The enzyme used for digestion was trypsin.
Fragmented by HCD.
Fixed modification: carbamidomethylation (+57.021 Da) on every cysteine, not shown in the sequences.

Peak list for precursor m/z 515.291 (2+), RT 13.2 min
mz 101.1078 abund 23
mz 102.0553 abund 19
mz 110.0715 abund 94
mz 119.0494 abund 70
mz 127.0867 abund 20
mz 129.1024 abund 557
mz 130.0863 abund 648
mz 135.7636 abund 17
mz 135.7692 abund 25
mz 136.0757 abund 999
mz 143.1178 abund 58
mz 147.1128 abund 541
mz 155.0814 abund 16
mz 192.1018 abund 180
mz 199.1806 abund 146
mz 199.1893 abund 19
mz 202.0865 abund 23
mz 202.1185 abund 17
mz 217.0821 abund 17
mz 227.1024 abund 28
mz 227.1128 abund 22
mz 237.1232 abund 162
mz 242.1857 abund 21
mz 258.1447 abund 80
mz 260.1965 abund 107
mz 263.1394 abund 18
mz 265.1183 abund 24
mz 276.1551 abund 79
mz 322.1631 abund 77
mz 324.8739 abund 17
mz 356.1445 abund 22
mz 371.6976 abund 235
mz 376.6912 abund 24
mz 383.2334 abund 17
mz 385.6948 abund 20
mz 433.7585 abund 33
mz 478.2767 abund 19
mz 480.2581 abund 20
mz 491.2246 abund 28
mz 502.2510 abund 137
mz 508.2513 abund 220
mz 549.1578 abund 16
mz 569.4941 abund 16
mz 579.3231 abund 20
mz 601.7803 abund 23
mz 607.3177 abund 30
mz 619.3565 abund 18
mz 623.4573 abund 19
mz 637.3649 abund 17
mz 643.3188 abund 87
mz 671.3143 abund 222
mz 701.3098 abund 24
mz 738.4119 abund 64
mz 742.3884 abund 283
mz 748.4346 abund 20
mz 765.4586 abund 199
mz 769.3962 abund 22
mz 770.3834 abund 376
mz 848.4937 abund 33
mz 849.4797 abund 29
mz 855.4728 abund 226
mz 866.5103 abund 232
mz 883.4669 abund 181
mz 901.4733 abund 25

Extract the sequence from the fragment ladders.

The precursor sits at m/z 515.291 with charge 2+, so the neutral mass is 1028.567 Da.

For the y series, read from the C-terminus and start from water plus a proton (19.018):
y1 147.1128: +128.0950 = K
y2 260.1965: +113.0837 = L/I
y(n) 765.4586: +505.2621 = residues not identified by this step
y(n) 866.5103: +101.0517 = T
Gap from the last y ion to MH+: 163.06 = Y

b ladder from the N-terminus, baseline proton = 1.007:
b2 265.1183: +264.1110 = tentatively T + Y, order unknown
b4 508.2513: +243.1330 = tentatively D + K, or R + S, order unknown
b5 671.3143: +163.0630 = Y
b6 770.3834: +99.0691 = V
b7 883.4669: +113.0835 = L/I
What is left from the last b ion to MH+ less water: 128.10 = K

From these steps alone: YT[243.1330 Da]YVLK. Any L could be I.

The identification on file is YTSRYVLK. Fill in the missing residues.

243.1330 = SR (calculated 243.133)
Peptide mass: 1028.565 Da (calculated).

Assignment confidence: firm
Fragment matches: immonium Y (136.0757) | y1-NH3 (130.0863) | y1-H2O (129.1024) | y1 (147.1128) | b6 (770.3834) | a6 (742.3884) | y7 (866.5103) | a7 (855.4728) | b5 (671.3143) | b4 (508.2513) | y6 (765.4586) | b7 (883.4669) | a2 (237.1232) | y2 (260.1965) | a5 (643.3188) | y7++ (433.7585) | y7-H2O (848.4937) | y7-NH3 (849.4797) | b4-NH3 (491.2246) | b2 (265.1183) | b6-H2O++ (376.6912) | immonium K (101.1078) | y2-H2O (242.1857) | y6-NH3 (748.4346) | a4 (480.2581) | b6++ (385.6948) | internal YV (263.1394) | y6++ (383.2334)